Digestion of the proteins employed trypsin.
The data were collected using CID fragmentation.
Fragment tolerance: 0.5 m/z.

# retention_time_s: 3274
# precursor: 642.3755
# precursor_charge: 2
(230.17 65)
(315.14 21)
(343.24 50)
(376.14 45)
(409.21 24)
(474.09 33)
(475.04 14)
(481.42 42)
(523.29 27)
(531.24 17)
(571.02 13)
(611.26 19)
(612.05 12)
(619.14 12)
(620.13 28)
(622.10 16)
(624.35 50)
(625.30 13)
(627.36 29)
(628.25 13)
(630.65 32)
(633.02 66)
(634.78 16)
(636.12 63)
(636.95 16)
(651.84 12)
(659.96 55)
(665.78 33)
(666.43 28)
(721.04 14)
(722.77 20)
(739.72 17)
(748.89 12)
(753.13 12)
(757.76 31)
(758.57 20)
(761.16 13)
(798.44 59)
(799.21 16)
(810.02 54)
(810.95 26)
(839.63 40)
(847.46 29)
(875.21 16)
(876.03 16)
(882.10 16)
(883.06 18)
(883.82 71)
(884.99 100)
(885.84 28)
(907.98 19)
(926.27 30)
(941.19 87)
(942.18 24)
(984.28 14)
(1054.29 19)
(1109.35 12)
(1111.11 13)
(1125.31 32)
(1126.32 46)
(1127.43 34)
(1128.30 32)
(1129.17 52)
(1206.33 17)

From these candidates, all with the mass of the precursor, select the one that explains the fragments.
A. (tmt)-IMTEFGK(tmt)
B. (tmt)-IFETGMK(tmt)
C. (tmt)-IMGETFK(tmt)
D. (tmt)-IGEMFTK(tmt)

Answer: C
Match counts for b and y ions: 6 for A, 6 for B, 12 for C and 6 for D.

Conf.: firm
What each peak is: 376.14 (y1+); 523.29 (y2+); 624.35 (y3+); 753.13 (y4+); 810.02 (y5+); 941.19 (y6+); 343.24 (b1+); 474.09 (b2+); 531.24 (b3+); 761.16 (b5+); 315.14 (a1+); 633.02 (precursor-H2O++); 475.04 (b2+ iso1); 625.30 (y3+ iso1); 810.95 (y5+ iso1); 942.18 (y6+ iso1)